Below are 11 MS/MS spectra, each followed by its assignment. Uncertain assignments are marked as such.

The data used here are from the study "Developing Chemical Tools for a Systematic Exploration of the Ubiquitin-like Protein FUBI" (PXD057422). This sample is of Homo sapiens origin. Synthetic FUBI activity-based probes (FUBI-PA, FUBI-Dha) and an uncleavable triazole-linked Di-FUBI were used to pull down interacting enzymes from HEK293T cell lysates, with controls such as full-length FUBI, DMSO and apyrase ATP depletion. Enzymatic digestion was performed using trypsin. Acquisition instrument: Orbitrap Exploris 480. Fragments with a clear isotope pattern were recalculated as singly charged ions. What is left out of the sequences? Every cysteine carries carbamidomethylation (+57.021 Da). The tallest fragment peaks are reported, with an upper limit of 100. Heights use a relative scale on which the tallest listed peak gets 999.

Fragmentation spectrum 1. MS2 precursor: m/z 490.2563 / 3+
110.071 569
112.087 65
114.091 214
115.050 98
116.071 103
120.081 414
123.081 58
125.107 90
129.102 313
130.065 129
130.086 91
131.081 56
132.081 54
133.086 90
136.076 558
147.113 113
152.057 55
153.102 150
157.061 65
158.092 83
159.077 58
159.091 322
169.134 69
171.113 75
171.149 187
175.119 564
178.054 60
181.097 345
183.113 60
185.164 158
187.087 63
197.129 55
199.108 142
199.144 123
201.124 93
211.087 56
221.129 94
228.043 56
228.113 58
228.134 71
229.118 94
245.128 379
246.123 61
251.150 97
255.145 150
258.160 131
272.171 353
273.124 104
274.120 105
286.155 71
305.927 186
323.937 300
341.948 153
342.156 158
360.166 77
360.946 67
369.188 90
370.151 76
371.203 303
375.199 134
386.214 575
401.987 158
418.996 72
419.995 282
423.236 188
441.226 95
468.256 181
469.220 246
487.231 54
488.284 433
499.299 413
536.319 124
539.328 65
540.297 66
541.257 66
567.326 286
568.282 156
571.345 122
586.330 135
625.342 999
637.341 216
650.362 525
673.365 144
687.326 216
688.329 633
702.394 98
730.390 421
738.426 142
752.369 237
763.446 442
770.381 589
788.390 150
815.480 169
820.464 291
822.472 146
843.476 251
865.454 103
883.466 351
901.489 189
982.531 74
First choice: unknown
Precursor neutral mass: 1467.747 Da

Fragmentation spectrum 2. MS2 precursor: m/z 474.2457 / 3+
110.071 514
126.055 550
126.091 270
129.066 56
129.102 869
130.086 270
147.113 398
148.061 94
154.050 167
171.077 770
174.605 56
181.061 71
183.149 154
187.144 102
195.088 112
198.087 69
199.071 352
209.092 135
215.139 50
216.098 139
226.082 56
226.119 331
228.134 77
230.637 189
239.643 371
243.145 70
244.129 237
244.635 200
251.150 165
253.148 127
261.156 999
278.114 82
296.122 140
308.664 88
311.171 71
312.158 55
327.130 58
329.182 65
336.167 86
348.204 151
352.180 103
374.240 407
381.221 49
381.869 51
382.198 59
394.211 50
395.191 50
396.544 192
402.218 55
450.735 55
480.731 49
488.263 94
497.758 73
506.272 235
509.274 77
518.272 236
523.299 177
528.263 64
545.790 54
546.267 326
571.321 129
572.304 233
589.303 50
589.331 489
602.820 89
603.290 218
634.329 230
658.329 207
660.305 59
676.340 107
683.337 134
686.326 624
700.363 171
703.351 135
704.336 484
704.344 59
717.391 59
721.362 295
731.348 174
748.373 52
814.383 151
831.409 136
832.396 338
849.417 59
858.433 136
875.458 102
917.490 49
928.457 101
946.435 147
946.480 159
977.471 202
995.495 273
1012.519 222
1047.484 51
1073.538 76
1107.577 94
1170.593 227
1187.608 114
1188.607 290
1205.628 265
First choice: E[Dehydrated]SPLHGTQNTINK
ID confidence: uncertain
Competing matches: ES[Dehydrated]PLHGTQNTINK (outside chance)
The site of the modification is ambiguous.
Precursor neutral mass: 1419.715 Da
Identified fragments for the first candidate: 110.07 Imm-H | 129.10 y1-H2O+ | 130.09 y1-NH3+ | 147.11 y1+ | 171.08 a2+ | 181.06 b2-H2O+ | 187.14 int(TI-CO) | 195.09 int(HG) | 198.09 int(NT-H2O) | 199.07 b2+ | 215.14 int(TI) | 216.10 int(NT) | 228.13 int(IN) | 243.15 y2-H2O+ | 244.13 y2-NH3+ | 251.15 int(LH) | 261.16 y2+ | 278.11 b3-H2O+ | 296.12 b3+ | 311.17 int(NTI-H2O) | 329.18 int(NTI) | 348.20 int(PLH) | 374.24 y3+ | 497.76 y9-H2O++ | 506.27 int(PLHGT) | 518.27 a5+ | 546.27 b5+ | 571.32 y5-H2O+ | 572.30 y5-NH3+ | 589.33 y5+ | 602.82 y11-H2O++ | 603.29 b6+ | 634.33 int(PLHGTQ) | 676.34 a7+ | 686.33 b7-H2O+ | 700.36 y6-NH3+ | 704.34 b7+ | 717.39 y6+ | 814.38 b8-H2O+ | 832.40 b8+ | 858.43 y8-NH3+ | 875.46 y8+ | 946.44 b9+ | 995.50 y9-NH3+ | 1012.52 y9+ | 1047.48 b10+ | 1205.63 y11-NH3+

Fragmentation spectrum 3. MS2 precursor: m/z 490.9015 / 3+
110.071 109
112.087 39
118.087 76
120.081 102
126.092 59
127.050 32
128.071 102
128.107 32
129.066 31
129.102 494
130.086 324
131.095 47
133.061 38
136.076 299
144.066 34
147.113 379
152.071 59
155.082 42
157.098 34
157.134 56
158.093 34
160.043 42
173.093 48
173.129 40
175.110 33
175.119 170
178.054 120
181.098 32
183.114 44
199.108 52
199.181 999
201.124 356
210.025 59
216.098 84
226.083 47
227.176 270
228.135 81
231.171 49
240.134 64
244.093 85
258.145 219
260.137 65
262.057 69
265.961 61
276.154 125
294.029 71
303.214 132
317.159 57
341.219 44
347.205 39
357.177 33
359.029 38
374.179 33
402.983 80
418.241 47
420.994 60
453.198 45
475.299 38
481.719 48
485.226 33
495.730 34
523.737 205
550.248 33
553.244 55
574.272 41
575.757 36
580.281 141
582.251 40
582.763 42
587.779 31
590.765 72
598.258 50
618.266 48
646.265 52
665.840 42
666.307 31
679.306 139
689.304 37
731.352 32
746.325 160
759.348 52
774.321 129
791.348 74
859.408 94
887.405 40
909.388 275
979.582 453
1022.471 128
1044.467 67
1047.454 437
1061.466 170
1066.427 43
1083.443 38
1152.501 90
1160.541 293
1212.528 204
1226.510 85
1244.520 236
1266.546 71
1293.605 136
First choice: ILNEM[Dioxidation]RDQYEK
ID confidence: favoured
Competing matches: none found
Precursor neutral mass: 1469.683 Da
Identified fragments: 112.09 Imm-R-NH3 | 129.10 y1-H2O+ | 130.09 y1-NH3+ | 136.08 Imm-Y | 147.11 y1+ | 199.18 a2+ | 227.18 b2+ | 258.15 y2-H2O+ | 276.15 y2+ | 341.22 b3+ | 357.18 int(LNE) | 485.23 prec-NH3+++ | 550.25 y4-NH3+ | 679.31 y10++ | 1226.51 y9-H2O+ | 1244.52 y9+

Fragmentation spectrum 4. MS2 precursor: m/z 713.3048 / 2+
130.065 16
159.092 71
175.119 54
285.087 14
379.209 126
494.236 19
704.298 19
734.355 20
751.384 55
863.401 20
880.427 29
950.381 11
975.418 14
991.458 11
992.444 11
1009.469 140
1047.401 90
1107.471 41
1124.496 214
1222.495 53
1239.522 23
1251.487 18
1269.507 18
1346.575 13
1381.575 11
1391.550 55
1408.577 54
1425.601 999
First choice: WDDEETRDGFR
ID confidence: secure
Competing matches: none found
Molecular formula: C60H84N18O23
Calculated mass: 1424.5957 Da
Precursor neutral mass: 1424.595 Da
Peptide ends: one end was not made by the enzyme
Identified fragments: 159.09 Imm-W | 175.12 y1+ | 379.21 y3+ | 494.24 y4+ | 704.30 prec-H2O++ | 734.36 y6-NH3+ | 751.38 y6+ | 863.40 y7-NH3+ | 880.43 y7+ | 991.46 y8-H2O+ | 992.44 y8-NH3+ | 1009.47 y8+ | 1047.40 b8+ | 1107.47 y9-NH3+ | 1124.50 y9+ | 1222.50 y10-NH3+ | 1239.52 y10+ | 1251.49 b10+ | 1425.60 prec+

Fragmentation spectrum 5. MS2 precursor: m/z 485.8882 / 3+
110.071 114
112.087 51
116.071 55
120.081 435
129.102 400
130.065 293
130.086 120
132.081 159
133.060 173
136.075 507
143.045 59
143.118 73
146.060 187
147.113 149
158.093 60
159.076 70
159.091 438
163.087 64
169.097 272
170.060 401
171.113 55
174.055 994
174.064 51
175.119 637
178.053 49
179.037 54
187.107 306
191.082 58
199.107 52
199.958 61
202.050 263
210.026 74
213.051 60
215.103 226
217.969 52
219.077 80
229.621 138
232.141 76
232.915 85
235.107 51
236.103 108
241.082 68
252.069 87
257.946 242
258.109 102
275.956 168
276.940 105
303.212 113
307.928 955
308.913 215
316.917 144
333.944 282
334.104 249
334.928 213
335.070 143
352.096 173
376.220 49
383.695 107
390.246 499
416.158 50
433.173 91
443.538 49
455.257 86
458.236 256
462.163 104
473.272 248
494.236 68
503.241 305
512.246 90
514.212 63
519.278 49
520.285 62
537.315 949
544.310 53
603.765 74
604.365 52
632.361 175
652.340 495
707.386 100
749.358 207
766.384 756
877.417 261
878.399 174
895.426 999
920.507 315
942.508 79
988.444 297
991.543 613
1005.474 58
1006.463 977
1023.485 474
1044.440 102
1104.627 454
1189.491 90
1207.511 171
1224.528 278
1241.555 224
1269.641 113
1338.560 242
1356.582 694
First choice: VDW[Dioxidation]QENDFSKR
ID confidence: probable
Competing matches: none found
Molecular formula: C62H90N18O23
Calculated mass: 1454.6426 Da
Precursor neutral mass: 1454.643 Da
Identified fragments: 112.09 Imm-R-NH3 | 120.08 Imm-F | 158.09 y1-NH3+ | 159.09 Imm-W | 175.12 y1+ | 187.11 a2+ | 215.10 b2+ | 235.11 int(FS) | 258.11 int(QE) | 303.21 y2+ | 334.10 int(DW[Dioxidation]) | 383.70 y6++ | 390.25 y3+ | 433.17 b3+ | 462.16 int(DW[Dioxidation]Q) | 503.24 y8-H2O++ | 512.25 y8++ | 520.29 y4-NH3+ | 537.32 y4+ | 652.34 y5+ | 749.36 y6-NH3+ | 766.38 y6+ | 877.42 y7-H2O+ | 878.40 y7-NH3+ | 895.43 y7+ | 1005.47 y8-H2O+ | 1006.46 y8-NH3+ | 1023.49 y8+ | 1224.53 y9-NH3+ | 1241.56 y9+ | 1338.56 y10-H2O+ | 1356.58 y10+

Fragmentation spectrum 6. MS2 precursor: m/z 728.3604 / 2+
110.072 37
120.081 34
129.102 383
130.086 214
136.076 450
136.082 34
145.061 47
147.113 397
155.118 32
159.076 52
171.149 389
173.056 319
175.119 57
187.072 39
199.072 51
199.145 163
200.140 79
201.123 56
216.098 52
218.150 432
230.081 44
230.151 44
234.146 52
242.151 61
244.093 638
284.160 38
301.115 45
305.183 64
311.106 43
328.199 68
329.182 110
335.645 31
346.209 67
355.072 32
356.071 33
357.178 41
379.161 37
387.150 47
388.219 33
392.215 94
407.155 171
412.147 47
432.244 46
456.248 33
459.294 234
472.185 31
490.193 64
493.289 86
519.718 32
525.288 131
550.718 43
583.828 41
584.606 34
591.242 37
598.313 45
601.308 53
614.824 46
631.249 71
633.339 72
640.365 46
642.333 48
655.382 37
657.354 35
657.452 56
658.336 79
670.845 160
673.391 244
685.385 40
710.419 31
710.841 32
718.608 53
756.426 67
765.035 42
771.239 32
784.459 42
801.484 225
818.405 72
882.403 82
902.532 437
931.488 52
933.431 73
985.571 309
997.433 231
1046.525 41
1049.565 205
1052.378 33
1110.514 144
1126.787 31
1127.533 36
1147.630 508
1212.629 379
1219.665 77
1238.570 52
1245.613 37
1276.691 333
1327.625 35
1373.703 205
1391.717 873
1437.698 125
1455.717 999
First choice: DGAYM[Oxidation]TKVDLQAK
ID confidence: secure
Competing matches: none found
Molecular formula: C62H102N16O22S
Calculated mass: 1454.7075 Da
Precursor neutral mass: 1454.706 Da
Peptide ends: one end was not made by the enzyme
Identified fragments: 129.10 y1-H2O+ | 130.09 y1-NH3+ | 136.08 Imm-Y | 145.06 a2+ | 147.11 y1+ | 173.06 b2+ | 200.14 y2-H2O+ | 201.12 y2-NH3+ | 216.10 a3+ | 218.15 y2+ | 230.15 int(TK) | 242.15 int(LQ) | 244.09 b3+ | 311.11 int(YM[Oxidation]) | 328.20 y3-H2O+ | 329.18 y3-NH3+ | 346.21 y3+ | 357.18 int(DLQ) | 379.16 a4+ | 407.16 b4+ | 456.25 int(VDLQ) | 459.29 y4+ | 490.19 b5-CH4SO+ | 493.29 y9-CH4SO++ | 525.29 y9++ | 591.24 b6-CH4SO+ | 642.33 y11++ | 655.38 y6-H2O+ | 670.85 y12++ | 673.39 y6+ | 784.46 y7-NH3+ | 801.48 y7+ | 818.41 b8-CH4SO+ | 882.40 b8+ | 902.53 y8+ | 933.43 b9-CH4SO+ | 985.57 y9-CH4SO+ | 997.43 b9+ | 1049.57 y9+ | 1110.51 b10+ | 1212.63 y10+ | 1219.67 y11-CH4SO+ | 1238.57 b11+ | 1245.61 b12-CH4SO+ | 1276.69 y12-CH4SO+ | 1455.72 prec+

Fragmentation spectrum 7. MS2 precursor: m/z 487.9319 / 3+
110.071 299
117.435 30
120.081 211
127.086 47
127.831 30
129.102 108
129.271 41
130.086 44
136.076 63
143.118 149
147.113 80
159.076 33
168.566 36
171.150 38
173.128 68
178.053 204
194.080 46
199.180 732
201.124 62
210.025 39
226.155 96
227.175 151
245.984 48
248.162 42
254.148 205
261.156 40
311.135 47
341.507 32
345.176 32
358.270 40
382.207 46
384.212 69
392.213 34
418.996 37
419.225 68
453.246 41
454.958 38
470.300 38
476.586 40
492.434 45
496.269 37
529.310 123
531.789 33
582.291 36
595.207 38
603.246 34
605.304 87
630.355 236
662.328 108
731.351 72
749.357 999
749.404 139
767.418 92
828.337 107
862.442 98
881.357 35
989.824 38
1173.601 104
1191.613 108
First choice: [Delta:H(2)C(2)]-VQQAELHTGSLPR
ID confidence: probable
Competing matches: none found
Calculated mass: 1460.7736 Da
Precursor neutral mass: 1460.774 Da
Identified fragments: 110.07 Imm-H | 226.16 a2+ | 254.15 b2+ | 382.21 b3+ | 384.21 y7++ | 453.25 b4+ | 496.27 y9-H2O++ | 529.31 y5+ | 531.79 y10-H2O++ | 582.29 b5+ | 630.36 y6+ | 749.40 y7-H2O+ | 767.42 y7+ | 1173.60 b11-NH3+ | 1191.61 y11-NH3+

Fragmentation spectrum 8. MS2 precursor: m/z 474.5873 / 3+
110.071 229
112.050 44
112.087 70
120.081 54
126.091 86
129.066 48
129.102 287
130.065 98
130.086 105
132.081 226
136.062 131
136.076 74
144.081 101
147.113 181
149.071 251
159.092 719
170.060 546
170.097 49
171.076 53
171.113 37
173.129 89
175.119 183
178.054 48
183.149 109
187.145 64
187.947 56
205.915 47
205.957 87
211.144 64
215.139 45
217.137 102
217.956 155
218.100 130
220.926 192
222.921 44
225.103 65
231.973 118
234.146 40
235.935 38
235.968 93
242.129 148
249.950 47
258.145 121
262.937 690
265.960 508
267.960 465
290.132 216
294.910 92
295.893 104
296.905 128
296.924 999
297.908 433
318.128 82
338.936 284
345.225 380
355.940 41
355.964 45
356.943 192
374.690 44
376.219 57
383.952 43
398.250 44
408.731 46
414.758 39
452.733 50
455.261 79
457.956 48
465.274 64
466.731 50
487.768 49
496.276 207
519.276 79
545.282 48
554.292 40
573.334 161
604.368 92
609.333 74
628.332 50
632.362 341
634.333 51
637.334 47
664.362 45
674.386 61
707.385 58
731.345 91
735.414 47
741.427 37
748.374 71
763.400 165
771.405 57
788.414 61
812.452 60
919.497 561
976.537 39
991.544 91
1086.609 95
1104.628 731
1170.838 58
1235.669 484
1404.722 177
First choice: WMLAGRPHPTQK
ID confidence: secure
Competing matches: none found
Molecular formula: C64H100N20O15S
Calculated mass: 1420.7398 Da
Precursor neutral mass: 1420.740 Da
Identified fragments: 110.07 Imm-H | 112.09 Imm-R-NH3 | 129.10 y1-H2O+ | 130.09 y1-NH3+ | 147.11 y1+ | 159.09 Imm-W | 258.15 y2-NH3+ | 290.13 a2+ | 318.13 b2+ | 376.22 y3+ | 398.25 int(LAGR) | 455.26 y4-H2O+ | 466.73 b8-NH3++ | 496.28 y9++ | 609.33 y11-H2O++ | 707.39 y6+ | 991.54 y9+ | 1086.61 y10-H2O+ | 1104.63 y10+ | 1235.67 y11+

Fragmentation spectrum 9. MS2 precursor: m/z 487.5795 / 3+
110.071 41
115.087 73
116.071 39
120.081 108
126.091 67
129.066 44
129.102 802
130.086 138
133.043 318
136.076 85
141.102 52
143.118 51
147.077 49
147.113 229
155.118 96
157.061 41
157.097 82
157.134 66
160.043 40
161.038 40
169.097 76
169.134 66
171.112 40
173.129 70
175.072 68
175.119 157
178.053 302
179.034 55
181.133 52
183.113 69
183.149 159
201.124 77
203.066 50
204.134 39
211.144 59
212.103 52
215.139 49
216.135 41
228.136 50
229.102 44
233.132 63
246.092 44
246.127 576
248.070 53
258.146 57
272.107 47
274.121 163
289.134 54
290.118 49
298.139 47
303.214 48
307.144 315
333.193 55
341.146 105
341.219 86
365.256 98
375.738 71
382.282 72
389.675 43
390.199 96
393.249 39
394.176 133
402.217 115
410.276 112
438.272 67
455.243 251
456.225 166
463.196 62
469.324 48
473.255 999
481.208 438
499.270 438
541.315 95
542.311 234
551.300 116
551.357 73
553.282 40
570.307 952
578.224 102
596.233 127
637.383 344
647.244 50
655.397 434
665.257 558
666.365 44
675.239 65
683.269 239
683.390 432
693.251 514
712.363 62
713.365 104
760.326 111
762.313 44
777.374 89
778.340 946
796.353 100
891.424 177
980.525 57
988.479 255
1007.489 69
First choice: CLKAPILS[Dehydrated]DSSCK
ID confidence: probable
Competing matches: none found
Molecular formula: C61H105N17O20S2
Calculated mass: 1459.7163 Da
Precursor neutral mass: 1459.717 Da
Identified fragments: 129.10 y1-H2O+ | 130.09 y1-NH3+ | 133.04 a1+ | 141.10 int(AP-CO) | 147.08 int(SS-CO) | 147.11 y1+ | 155.12 int(LS[Dehydrated]-CO) | 157.06 int(SS-H2O) | 169.10 int(AP) | 175.07 int(SS) | 183.11 int(LS[Dehydrated]) | 183.15 int(PI-CO) | 203.07 int(DS) | 211.14 int(PI) | 246.13 a2+ | 248.07 int(SC) | 274.12 b2+ | 289.13 y2-H2O+ | 290.12 y2-NH3+ | 298.14 int(LS[Dehydrated]D) | 307.14 y2+ | 333.19 b6-H2O++ | 389.68 y7++ | 393.25 int(PILS[Dehydrated]) | 394.18 y3+ | 402.22 b3+ | 410.28 int(LKAP) | 455.24 b4-H2O+ | 456.23 b4-NH3+ | 463.20 y4-H2O+ | 473.26 b4+ | 481.21 y4+ | 542.31 a5+ | 553.28 b5-NH3+ | 570.31 b5+ | 578.22 y5-H2O+ | 596.23 y5+ | 647.24 y6-H2O+ | 655.40 a6+ | 665.26 y6+ | 666.37 b6-NH3+ | 683.39 b6+ | 760.33 y7-H2O+ | 778.34 y7+ | 891.42 y8+ | 980.53 b9+ | 988.48 y9+

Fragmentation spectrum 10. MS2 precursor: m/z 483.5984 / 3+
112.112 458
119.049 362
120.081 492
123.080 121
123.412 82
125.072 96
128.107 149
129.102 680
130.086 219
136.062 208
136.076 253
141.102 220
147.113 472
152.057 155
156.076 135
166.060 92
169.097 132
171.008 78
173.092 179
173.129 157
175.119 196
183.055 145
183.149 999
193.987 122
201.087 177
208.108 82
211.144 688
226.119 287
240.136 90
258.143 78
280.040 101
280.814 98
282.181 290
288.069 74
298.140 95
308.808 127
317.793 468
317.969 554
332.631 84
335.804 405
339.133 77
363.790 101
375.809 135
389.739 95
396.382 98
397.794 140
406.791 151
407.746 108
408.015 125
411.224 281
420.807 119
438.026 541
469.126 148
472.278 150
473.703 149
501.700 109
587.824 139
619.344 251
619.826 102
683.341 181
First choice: [Delta:H(2)C(2)]-LAAELNKFM[Oxidation]LEK
ID confidence: uncertain
Competing matches: none found
Precursor neutral mass: 1447.773 Da
Identified fragments: 112.11 a1+ | 120.08 Imm-F | 129.10 y1-H2O+ | 130.09 y1-NH3+ | 147.11 y1+ | 183.15 a2+ | 211.14 b2+ | 258.14 y2-H2O+ | 282.18 b3+ | 411.22 b4+ | 472.28 y4-CH4SO+ | 587.82 y10-CH4SO++ | 619.34 y5-CH4SO+ | 619.83 y10++ | 683.34 y5+

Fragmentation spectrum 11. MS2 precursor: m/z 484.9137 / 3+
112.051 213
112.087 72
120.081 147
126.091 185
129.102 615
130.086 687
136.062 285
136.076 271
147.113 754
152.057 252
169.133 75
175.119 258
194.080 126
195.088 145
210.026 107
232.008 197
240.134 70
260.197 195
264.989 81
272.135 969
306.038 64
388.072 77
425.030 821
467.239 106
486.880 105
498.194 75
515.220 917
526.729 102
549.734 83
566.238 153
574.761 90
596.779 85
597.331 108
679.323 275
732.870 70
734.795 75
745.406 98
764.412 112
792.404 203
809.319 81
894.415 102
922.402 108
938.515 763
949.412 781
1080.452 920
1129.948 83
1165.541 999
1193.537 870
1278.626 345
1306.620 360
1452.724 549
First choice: RN[Deamidated]GADYRDMILK
ID confidence: secure
Competing matches: none found
Molecular formula: C61H101N19O20S
Calculated mass: 1451.7191 Da
Precursor neutral mass: 1451.719 Da
Identified fragments: 112.09 Imm-R-NH3 | 129.10 y1-H2O+ | 130.09 y1-NH3+ | 136.08 Imm-Y | 147.11 y1+ | 260.20 y2+ | 272.14 b2+ | 498.19 b5-NH3+ | 515.22 b5+ | 566.24 int(YRDM) | 938.52 y7+ | 949.41 b8+ | 1080.45 b9+ | 1165.54 a10+ | 1193.54 b10+ | 1278.63 y11-H2O+ | 1306.62 b11+ | 1452.72 prec+